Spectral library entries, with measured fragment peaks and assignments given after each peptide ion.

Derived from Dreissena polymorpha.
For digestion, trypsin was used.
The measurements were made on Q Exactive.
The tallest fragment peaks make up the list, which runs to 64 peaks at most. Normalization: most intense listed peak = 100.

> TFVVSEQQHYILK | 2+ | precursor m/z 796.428
110.072 14.3 imm. H
120.081 18.2 imm. F
127.086 4.3
129.103 37.7 y1-H2O
130.086 12.6 y1-NH3
136.075 15.1 imm. Y
147.113 20.9 y1
158.092 4.1
171.112 3.4
171.150 4.5
175.118 16.5
186.087 3.9
219.148 4.9
221.128 77.1 a2
241.083 4.9
249.096 4.9
249.123 100.0 b2
258.145 3.5
260.197 6.2 y2
348.191 39.6 b3
610.265 3.8
673.396 6.6 y5
773.321 12.2
872.398 6.1
886.410 7.4
924.474 7.3
929.517 6.5 y7
985.480 10.8
1031.550 5.8
1080.547 5.0
1145.598 36.4 y9
1244.654 22.0 y10
1343.721 7.0 y11
Conf.: 99%

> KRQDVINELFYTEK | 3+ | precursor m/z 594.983
129.102 100.0 y1-H2O
130.065 11.7
130.086 11.7 y1-NH3
136.076 16.4 imm. Y
143.118 9.7
147.112 15.6 y1
157.133 8.9
159.091 26.0
171.113 7.6
173.092 11.2
173.128 7.3
175.119 29.7
187.144 7.0
197.128 11.0
199.108 6.9
200.139 15.7
201.123 7.2
215.139 36.5
216.098 8.7
225.123 7.7
227.102 19.2
243.134 8.3
255.149 11.9
258.145 8.4 y2-H2O
272.175 21.9
290.146 13.7
308.161 12.1
326.171 15.8
340.186 11.1
355.071 11.6
356.727 13.6
357.069 9.3
362.202 8.0
377.201 8.6 y3
379.198 10.4
397.208 20.2
474.727 9.6
525.303 28.0
528.290 13.4 b4
540.266 8.5 y4
565.274 6.9
574.304 7.1
587.292 8.1
589.301 65.4 p-NH3^3
603.351 9.1
627.357 10.0 b5
660.336 18.4
672.331 18.2
673.330 22.3
687.337 13.1 y5
731.387 12.2
742.911 18.3
773.419 7.6
787.376 8.2
789.425 12.2
800.416 7.9 y6
887.419 12.8
888.422 29.5
917.520 6.9
948.443 9.8
1001.507 8.3
1003.513 14.3
1032.549 9.2
1145.628 8.1
Conf.: 99%